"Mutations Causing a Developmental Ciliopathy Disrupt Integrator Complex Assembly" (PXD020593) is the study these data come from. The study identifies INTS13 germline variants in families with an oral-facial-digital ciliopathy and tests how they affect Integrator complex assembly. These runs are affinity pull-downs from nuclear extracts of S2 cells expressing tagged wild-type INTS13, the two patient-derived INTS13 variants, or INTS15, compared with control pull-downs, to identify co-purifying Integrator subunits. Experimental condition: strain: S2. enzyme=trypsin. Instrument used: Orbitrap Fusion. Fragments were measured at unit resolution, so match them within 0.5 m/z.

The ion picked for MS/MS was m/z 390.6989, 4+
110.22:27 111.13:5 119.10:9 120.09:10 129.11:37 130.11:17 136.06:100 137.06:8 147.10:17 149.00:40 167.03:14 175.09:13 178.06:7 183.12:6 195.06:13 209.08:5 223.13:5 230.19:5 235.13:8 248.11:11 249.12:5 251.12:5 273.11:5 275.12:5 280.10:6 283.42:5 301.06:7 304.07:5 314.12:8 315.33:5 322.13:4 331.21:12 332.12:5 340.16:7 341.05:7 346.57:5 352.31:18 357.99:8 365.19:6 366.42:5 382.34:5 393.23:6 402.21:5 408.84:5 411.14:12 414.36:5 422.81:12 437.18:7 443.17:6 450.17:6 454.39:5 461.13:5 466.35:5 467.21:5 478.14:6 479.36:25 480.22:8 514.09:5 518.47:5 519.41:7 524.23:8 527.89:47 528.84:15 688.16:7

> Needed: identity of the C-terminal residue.
It is lysine (K).

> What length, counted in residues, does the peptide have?
Residue count: 13.

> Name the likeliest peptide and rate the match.
YGHHYVAAHIYTK, probability 0.99

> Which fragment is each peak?
y1-H2O+ 129.11
imm. Y 136.06
y1+ 147.10
y2+ 248.11
y5++ 331.21
b3+ 357.99
y3+ 411.14
b8++ 450.17
y4+ 524.23

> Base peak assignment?
The peak at m/z 136.06 comes from imm. Y, that is, the immonium ion of tyrosine.

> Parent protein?
Integrator complex subunit 7 (defl, Q9VT41, Drosophila melanogaster), residues 567 to 579.

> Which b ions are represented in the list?
b3 and b8.

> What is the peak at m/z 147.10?
The identity of the m/z 147.10 peak is y1+: the last residue (K), charge 1+.